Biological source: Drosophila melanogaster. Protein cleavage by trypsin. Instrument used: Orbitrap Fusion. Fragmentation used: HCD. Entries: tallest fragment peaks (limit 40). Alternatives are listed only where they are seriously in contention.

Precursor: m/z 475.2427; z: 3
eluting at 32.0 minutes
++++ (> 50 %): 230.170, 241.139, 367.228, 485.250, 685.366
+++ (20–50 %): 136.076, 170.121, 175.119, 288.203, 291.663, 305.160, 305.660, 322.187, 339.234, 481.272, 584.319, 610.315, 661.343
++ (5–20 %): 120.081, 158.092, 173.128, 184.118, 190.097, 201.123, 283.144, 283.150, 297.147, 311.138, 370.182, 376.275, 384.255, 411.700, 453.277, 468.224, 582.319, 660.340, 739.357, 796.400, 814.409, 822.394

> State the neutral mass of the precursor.
1422.706 Da; that is (m/z − 1.00728) times 3.

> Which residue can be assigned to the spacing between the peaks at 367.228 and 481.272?
The gap amounts to 114.044; the matching residue is asparagine (N) at residue mass 114.043.

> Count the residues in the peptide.
Peptide length = 9 residues.

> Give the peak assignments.
175.12 (y1), 322.19 (y2), 485.25 (y3), 584.32 (y4), 685.37 (y5), 814.41 (y6), 367.23 (b1), 184.12 (b1(2+)), 481.27 (b2), 241.14 (b2(2+)), 610.32 (b3), 305.66 (b3(2+)), 739.36 (b4), 370.18 (b4(2+)), 158.09 (y1-NH3), 305.16 (y2-NH3), 468.22 (y3-NH3), 796.40 (y6-H2O), 297.15 (b3-NH3(2+)), 822.39 (b5-H2O), 411.70 (b5-H2O(2+)), 339.23 (a1), 453.28 (a2), 582.32 (a3), 173.13 (internal-TV-CO), 201.12 (internal-TV), 283.14 (internal-YF-CO), 311.14 (internal-YF), 120.08 (imm(F)), 136.08 (imm(Y)), 230.17 (tag ion)

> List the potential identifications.
[+229.1629]-HNEETVYFR
Est. probability: 0.99